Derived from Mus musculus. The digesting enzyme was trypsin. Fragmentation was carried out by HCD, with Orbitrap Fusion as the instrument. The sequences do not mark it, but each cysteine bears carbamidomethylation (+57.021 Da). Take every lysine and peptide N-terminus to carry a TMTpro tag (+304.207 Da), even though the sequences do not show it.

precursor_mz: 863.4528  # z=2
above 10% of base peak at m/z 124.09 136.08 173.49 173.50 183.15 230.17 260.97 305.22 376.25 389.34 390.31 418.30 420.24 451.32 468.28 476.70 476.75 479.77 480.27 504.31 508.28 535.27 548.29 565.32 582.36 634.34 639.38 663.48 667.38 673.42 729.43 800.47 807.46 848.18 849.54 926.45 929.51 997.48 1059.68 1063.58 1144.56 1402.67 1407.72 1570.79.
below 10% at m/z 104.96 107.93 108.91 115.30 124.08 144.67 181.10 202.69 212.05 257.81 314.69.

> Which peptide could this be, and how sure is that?
DDVYEAFMK
P(correct): 99%

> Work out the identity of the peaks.
imm. Y (136.08); cleaved tag (305.22); b1 (420.24); y1 (451.32); b2 (535.27); y2 (582.36); b3 (634.34); y3 (729.43); y4 (800.47); b5 (926.45); y5 (929.51); b6 (997.48); b7 (1144.56)
Probable co-eluting peptide: AQYPIADLVK, charge 2, m/z 863.52; its peaks: b2 (504.31); y3 (663.48); b3 (667.38); y5 (849.54); y7 (1059.68); b7 (1063.58)